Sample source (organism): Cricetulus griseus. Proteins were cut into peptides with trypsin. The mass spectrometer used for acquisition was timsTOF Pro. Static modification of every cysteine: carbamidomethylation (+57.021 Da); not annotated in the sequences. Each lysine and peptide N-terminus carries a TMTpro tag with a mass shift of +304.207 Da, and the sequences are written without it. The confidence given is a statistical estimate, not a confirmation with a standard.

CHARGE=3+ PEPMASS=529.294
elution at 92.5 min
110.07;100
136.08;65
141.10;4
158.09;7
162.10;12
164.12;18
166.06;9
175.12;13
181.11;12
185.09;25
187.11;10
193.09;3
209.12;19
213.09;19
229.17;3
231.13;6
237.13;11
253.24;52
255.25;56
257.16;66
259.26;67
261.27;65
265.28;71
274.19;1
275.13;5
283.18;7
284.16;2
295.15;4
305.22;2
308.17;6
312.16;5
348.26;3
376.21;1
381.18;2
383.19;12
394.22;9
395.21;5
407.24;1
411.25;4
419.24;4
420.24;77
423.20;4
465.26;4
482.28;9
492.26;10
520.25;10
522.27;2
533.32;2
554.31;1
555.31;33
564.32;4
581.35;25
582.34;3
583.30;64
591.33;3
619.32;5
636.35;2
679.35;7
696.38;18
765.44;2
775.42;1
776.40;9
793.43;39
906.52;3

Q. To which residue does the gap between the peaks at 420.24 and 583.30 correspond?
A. The peaks are 163.06 apart, matching tyrosine (Y) with residue mass 163.06.

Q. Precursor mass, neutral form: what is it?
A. M = (m/z − 1.00728) × 3 = 1584.860 Da.

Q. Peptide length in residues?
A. A total of 11 residues.

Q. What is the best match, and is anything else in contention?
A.
  DYPLPDVAHVR 99%

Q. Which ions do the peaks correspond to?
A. 110.07 H immonium, 136.08 Y immonium, 158.09 y1-NH3, 175.12 y1, 185.09 int. PD-CO, 213.09 int. PD, 237.13 int. HV, 257.16 y2-NH3, 274.19 y2, 305.22 intact tag, 308.17 int. VAH, 312.16 int. PDV, 383.19 int. PDVA, 394.22 y3-NH3, 407.24 int. VAHV, 411.25 y3, 420.24 b1, 423.20 int. DVAH, 465.26 y4-NH3, 482.28 y4, 520.25 int. PDVAH, 555.31 a2, 564.32 y5-NH3, 581.35 y5, 583.30 b2, 619.32 int. PDVAHV, 679.35 y6-NH3, 696.38 y6, 765.44 a4, 775.42 b4-H2O, 776.40 y7-NH3, 793.43 b4, 906.52 y8

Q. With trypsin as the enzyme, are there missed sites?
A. Count: 0.

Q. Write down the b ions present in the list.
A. b1, b2 and b4.

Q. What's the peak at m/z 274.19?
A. The ion observed at m/z 274.19 is y2. It represents the last 2 residues (VR), charge 1+.